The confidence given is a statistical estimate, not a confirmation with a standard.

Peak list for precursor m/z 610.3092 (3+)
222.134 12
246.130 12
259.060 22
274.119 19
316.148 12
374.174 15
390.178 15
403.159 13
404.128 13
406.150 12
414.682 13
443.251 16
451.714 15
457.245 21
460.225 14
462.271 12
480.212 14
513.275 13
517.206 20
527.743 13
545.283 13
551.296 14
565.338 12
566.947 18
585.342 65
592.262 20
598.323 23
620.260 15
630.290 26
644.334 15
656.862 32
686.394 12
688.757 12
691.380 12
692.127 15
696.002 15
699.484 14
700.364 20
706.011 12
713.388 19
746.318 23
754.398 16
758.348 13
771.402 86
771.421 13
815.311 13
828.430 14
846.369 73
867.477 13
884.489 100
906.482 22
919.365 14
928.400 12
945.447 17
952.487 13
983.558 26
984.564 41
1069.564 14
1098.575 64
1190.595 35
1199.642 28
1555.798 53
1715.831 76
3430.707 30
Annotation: 457.245: y(3), 585.342: y(4), 700.364: y(5), 771.402: y(6), 884.489: y(7), 983.558: y(8), 1098.575: y(9), 1199.642: y(10), 656.862: y(11)++, 1555.798: y(13), 1715.831: y(14), 274.119: b(2), 517.206: b(4), 630.290: b(5), 846.369: b(7), 945.447: b(8), 928.400: b(8)-NH3, 246.130: a(2), 316.148: internal TDV
Best candidate: LC[+57.0215]DQLTDVIADKYFK 99%
Matched intensity: 51%; Protein match: Nuclear pore complex protein Nup98-Nup96 (XAT740_LOCUS28561, A0A815DEJ0); Location: 1721-1735; Observed mass: 1827.906 Da

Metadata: The analysed material came from Adineta vaga. Sample conditions: material: whole animal soluble protein extract. The protease used was trypsin. Analysis was carried out on timsTOF Pro.